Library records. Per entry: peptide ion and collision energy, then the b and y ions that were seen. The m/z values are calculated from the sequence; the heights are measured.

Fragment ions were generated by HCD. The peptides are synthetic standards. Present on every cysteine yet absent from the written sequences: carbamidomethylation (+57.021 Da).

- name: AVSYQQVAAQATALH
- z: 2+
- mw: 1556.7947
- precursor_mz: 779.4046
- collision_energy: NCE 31
m/z;Abund;assignment
156.077;51;y1
171.113;32;b2
258.145;35;b3
269.161;22;y2
340.198;22;y3
356.193;6;y7++
421.208;6;b4
441.246;29;y4
512.283;29;y5
549.267;11;b5
569.304;5;y11++
640.341;18;y6
650.836;1;y12++
677.325;19;b6
694.352;2;y13++
711.378;48;y7
776.394;10;b7
782.416;100;y8
847.431;3;b8
881.484;52;y9
918.468;2;b9
1009.543;37;y10
1137.601;13;y11
1300.664;6;y12
1387.696;9;y13

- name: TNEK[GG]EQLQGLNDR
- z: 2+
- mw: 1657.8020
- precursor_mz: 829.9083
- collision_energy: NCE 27
m/z;Abund;assignment
175.119;26;y1
216.098;14;b2
290.146;9;y2
404.189;43;y3
574.294;100;y5
587.278;22;b4
657.842;18;y10++
685.339;11;b11++
702.353;75;y6
716.321;11;b5
722.363;21;y11++
779.384;16;y12++
815.437;66;y7
844.380;19;b6
943.496;65;y8
957.464;30;b7
1072.538;89;y9
1085.522;17;b8
1314.676;29;y10
1443.719;14;y11

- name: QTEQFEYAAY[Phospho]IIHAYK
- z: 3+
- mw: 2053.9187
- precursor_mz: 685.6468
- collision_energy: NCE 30
m/z;Abund;assignment
147.113;30;y1
230.114;19;b2
310.176;29;y2
359.156;39;b3
381.213;40;y3
494.239;15;y7++
518.272;67;y4
529.757;100;y8++
565.276;95;y9++
631.356;31;y5
646.807;48;y10++
711.329;21;y11++
744.440;36;y6
763.326;24;b6
784.863;24;y12++
987.470;61;y7
1058.507;96;y8
1129.544;65;y9
1292.608;21;y10

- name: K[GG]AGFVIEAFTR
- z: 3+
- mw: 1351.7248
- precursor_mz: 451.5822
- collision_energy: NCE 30
m/z;Abund;assignment
175.119;12;y1
212.121;3;y3++
276.167;15;y2
314.182;5;b2
368.703;1;y6++
371.204;6;b3
423.235;30;y3
494.272;62;y4
518.272;27;b4
520.282;1;y9++
617.341;83;b5
623.315;100;y5
730.425;17;b6
736.399;19;y6
859.467;4;b7

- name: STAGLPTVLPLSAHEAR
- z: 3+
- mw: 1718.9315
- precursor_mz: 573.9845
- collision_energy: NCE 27
m/z;Abund;assignment
189.087;8;b2
246.156;2;y2
317.146;12;b4
430.230;9;b5
440.735;10;y8++
497.277;6;y9++
512.258;2;y4
546.812;5;y10++
583.295;2;y5
597.336;4;y11++
645.862;100;y12++
670.327;4;y6
702.404;4;y13++
730.915;5;y14++
766.433;9;y15++
783.411;2;y7
880.464;56;y8
993.548;11;y9
1092.616;3;y10
1193.664;1;y11

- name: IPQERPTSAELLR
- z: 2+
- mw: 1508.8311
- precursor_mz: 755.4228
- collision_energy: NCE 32
m/z;Abund;assignment
175.119;100;y1
211.144;11;b2
288.203;7;y2
339.203;5;b3
401.287;45;y3
443.753;4;y8++
468.245;9;b4
521.804;43;y9++
530.330;3;y4
555.283;46;b10++
586.325;8;y10++
601.367;4;y5
611.825;26;b11++
624.346;27;b5
650.354;11;y11++
688.399;5;y6
698.881;43;y12++
789.446;3;y7
886.499;92;y8
980.516;8;b9
1109.559;67;b10
1222.643;23;b11
1335.727;33;b12

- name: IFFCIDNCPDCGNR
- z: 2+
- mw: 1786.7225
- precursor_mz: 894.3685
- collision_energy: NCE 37
m/z;Abund;assignment
175.119;21;y1
261.160;63;b2
289.162;6;y2
346.183;13;y3
408.228;11;b3
506.214;100;y4
621.241;8;y5
718.294;75;y6
878.324;30;y7
992.367;68;y8
1107.394;61;y9
1220.478;33;y10
1380.509;27;y11
1527.577;14;y12

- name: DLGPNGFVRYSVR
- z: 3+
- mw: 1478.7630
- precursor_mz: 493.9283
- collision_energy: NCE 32
m/z;Abund;assignment
175.119;4;y1
229.118;6;b2
286.140;1;b3
492.275;5;y8++
524.283;1;y4
549.296;12;y9++
597.823;19;y10++
626.333;100;y11++

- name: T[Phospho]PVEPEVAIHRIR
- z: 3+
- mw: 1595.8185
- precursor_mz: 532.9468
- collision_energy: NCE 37
m/z;Abund;assignment
175.119;11;y1
288.203;3;y2
291.185;1;y4++
347.727;1;y5++
383.246;2;y6++
432.780;14;y7++
444.304;2;y3
497.301;4;y8++
545.828;100;y9++
581.363;4;y4
610.349;53;y10++
659.883;34;y11++
694.447;2;y5
708.410;29;y12++
765.484;4;y6
864.553;3;y7
993.595;1;y8
1090.648;4;y9

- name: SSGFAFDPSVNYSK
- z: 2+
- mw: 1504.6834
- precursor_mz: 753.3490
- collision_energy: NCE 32
m/z;Abund;assignment
147.113;3;y1
175.071;9;b2
232.093;20;b3
234.145;11;y2
379.161;10;b4
397.208;10;y3
397.706;4;y7++
450.198;11;b5
511.251;28;y4
597.267;2;b6
610.320;7;y5
666.317;1;y12++
697.352;5;y6
712.294;2;b7
794.404;100;y7
909.431;24;y8
1056.500;26;y9
1127.537;20;y10
1274.605;1;y11
1331.627;2;y12

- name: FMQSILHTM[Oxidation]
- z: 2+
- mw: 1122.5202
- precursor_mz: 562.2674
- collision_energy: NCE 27
m/z;Abund;assignment
166.053;9;y1
267.101;15;y2
279.116;37;b2
315.668;2;y5++
404.160;34;y3
407.175;16;b3
423.213;17;y7++
488.733;21;y8++
494.207;5;b4
517.244;38;y4
607.291;2;b5
630.328;18;y5
717.360;96;y6
845.419;100;y7
857.434;2;b7
976.459;18;y8